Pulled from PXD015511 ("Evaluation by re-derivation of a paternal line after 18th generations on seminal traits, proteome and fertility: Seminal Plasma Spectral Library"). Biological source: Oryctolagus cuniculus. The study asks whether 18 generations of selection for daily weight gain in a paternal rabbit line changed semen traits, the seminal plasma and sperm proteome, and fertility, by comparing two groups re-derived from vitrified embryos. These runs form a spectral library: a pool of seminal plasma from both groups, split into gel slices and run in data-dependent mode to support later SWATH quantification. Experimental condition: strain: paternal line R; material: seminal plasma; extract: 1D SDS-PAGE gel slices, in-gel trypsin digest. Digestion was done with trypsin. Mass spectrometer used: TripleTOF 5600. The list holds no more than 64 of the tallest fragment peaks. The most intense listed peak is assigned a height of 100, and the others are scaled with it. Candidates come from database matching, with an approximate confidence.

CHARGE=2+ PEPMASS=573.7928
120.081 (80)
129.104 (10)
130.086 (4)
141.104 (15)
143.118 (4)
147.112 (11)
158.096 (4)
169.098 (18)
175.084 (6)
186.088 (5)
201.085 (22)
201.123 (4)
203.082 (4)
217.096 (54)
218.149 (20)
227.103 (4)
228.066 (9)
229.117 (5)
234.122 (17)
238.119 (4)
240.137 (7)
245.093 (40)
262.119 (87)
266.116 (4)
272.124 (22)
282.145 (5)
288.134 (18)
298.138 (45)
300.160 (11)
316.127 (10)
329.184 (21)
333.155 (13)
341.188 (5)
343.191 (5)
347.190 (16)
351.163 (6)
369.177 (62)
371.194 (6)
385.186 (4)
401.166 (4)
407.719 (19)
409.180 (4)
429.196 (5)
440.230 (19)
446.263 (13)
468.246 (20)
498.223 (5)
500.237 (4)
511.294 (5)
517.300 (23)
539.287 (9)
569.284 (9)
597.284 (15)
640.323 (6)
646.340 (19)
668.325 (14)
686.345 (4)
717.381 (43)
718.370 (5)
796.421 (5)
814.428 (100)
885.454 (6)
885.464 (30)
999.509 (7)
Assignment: FNAPAEAVEAK
Chance of being right: 0.99
Not ruled out: none found
PTMs: none
Elemental formula: C51H79N13O17
Calculated monoisotopic mass: 1145.5717 Da
Share of listed intensity explained: 77%
Backbone bonds with an ion: 10 of 10
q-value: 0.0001
Residues the ladder does not order: none
Ions assigned:
120.081 (80) imm(F)
129.104 (10) y1-H2O
130.086 (4) y1-NH3
141.104 (15) int. AP-CO
143.118 (4) n/a
147.112 (11) y1
158.096 (4) n/a
169.098 (18) int. AP
175.084 (6) n/a
186.088 (5) int. NA
201.085 (22) int. AE
201.123 (4) y2-NH3
203.082 (4) n/a
217.096 (54) n/a
218.149 (20) y2
227.103 (4) n/a
228.066 (9) n/a
229.117 (5) int. VE
234.122 (17) a2
238.119 (4) n/a
240.137 (7) n/a
245.093 (40) b2-NH3
262.119 (87) b2
266.116 (4) n/a
272.124 (22) int. AEA
282.145 (5) n/a
288.134 (18) n/a
298.138 (45) int. PAE
300.160 (11) n/a
316.127 (10) b3-NH3
329.184 (21) y3-H2O
333.155 (13) b3
341.188 (5) n/a
343.191 (5) n/a
347.190 (16) y3
351.163 (6) n/a
369.177 (62) int. APAE
371.194 (6) int. AEAV
385.186 (4) n/a
401.166 (4) n/a
407.719 (19) y8++
409.180 (4) n/a
429.196 (5) int. EAVE
440.230 (19) n/a
446.263 (13) y4
468.246 (20) int. PAEAV
498.223 (5) n/a
500.237 (4) n/a
511.294 (5) n/a
517.300 (23) y5
539.287 (9) n/a
569.284 (9) n/a
597.284 (15) int. PAEAVE
640.323 (6) n/a
646.340 (19) y6
668.325 (14) n/a
686.345 (4) n/a
717.381 (43) y7
718.370 (5) n/a
796.421 (5) y8-H2O
814.428 (100) y8
885.454 (6) n/a
885.464 (30) y9
999.509 (7) y10